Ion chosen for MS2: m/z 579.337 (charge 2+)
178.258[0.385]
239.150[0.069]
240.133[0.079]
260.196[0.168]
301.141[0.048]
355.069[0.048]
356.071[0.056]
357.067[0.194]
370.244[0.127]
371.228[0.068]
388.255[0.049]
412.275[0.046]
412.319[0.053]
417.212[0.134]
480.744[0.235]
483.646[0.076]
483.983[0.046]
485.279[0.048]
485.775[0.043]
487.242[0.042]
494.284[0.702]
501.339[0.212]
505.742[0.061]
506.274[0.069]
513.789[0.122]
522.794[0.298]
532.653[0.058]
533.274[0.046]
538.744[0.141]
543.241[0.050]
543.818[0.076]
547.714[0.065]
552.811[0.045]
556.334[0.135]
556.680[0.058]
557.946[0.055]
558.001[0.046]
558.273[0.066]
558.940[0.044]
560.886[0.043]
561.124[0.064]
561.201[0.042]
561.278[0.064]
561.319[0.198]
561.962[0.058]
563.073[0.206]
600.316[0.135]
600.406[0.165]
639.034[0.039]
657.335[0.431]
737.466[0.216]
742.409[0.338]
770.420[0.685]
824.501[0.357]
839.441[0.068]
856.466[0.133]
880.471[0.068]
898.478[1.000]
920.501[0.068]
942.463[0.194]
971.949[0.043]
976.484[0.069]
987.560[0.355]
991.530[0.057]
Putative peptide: AVYSHVIQKL
Match probability: 0.99
Other contenders: n/a
Modifications: none
Calculated monoisotopic mass: 1156.6604 Da
Bond coverage: 9 of 9
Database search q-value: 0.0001
Species: Homo sapiens
Fragment ions:
260.196  y(2)
370.244  y(3)-18
371.228  y(3)-17
388.255  y(3)
485.279  y(8)-18^2+
485.775  y(8)-17^2+
494.284  y(8)^2+
501.339  y(4)
513.789  b(9)^2+
543.818  y(9)^2+
600.406  y(5)
657.335  b(6)
737.466  y(6)
770.420  b(7)
824.501  y(7)
880.471  b(8)-18
898.478  b(8)
987.560  y(8)

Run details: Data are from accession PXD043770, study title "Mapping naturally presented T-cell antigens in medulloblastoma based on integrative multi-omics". Species sampled: Homo sapiens. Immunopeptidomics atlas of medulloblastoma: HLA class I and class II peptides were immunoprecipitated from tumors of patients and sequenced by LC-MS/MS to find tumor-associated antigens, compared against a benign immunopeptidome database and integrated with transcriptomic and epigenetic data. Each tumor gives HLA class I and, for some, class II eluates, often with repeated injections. Recorded for this sample: material: brain tumor tissue; clinical group: medulloblastoma; extract: HLA class I immunoprecipitation (W6/32). The samples were not digested with a protease. Acquisition details: instrument Orbitrap Fusion Lumos, fragmentation CID.